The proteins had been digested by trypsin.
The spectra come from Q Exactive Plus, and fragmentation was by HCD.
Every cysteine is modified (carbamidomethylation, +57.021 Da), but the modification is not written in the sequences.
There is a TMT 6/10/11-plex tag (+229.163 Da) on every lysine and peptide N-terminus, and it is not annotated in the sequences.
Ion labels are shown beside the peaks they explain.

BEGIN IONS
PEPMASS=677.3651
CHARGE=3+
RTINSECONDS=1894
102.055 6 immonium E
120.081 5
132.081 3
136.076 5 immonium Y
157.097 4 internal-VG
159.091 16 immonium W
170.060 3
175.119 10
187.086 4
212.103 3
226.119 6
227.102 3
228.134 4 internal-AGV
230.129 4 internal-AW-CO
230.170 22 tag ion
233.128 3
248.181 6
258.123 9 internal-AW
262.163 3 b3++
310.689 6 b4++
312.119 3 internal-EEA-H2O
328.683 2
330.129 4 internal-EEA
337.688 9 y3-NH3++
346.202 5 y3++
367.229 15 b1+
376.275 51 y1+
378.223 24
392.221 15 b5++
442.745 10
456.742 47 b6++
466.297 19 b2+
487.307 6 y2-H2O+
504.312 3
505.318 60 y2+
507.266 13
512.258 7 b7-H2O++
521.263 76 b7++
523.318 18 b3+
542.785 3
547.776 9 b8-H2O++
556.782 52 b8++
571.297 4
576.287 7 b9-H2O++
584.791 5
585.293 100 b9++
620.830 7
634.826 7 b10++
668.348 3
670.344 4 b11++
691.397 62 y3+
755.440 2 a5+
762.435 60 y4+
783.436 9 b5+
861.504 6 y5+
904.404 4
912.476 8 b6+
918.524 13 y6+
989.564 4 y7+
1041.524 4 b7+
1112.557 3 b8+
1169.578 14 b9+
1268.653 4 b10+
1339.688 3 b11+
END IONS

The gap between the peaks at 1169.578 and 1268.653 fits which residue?
Measured gap 99.075 versus residue mass 99.068: a match to valine (V).

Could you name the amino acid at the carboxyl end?
Lysine, written K.

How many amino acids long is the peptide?
14 residues in total.

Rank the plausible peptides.
HVGPYEEAGVAWEK
Est. probability: 99%

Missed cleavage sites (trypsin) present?
No, none.

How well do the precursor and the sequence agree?
Calculation gives m/z 677.3631, hence an error of +3.0 ppm.

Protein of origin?
GyrI-like domain-containing protein (E8L03_16795, A0ABX6NKB6), residues 18 to 31.

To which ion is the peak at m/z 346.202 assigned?
The peak at m/z 346.202 comes from y3++, that is, the last 3 residues (WEK), charge 2+.